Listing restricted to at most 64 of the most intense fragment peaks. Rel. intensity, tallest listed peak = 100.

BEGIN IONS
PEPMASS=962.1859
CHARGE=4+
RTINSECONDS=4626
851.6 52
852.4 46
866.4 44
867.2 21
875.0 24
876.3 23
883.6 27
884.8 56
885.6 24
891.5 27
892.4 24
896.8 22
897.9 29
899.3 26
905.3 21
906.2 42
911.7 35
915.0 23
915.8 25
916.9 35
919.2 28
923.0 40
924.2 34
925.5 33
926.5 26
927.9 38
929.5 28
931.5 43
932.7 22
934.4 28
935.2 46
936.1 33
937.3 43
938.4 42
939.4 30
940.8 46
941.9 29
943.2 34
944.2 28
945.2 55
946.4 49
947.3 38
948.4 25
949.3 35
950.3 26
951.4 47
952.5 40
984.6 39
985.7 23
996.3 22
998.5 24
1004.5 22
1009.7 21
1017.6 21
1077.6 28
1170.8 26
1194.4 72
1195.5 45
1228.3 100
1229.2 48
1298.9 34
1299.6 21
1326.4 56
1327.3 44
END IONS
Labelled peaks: -
Proposed peptide: not identified
Measured neutral mass: 3844.714 Da

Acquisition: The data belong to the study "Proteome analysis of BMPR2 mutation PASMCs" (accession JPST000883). Source species: Mus musculus. Recorded for this sample: material: pulmonary artery smooth muscle cells; treatment: hypoxia. The enzyme used for digestion was trypsin. Acquisition instrument: Orbitrap Fusion ETD. MS2 resolution: low (0.5 m/z tolerance).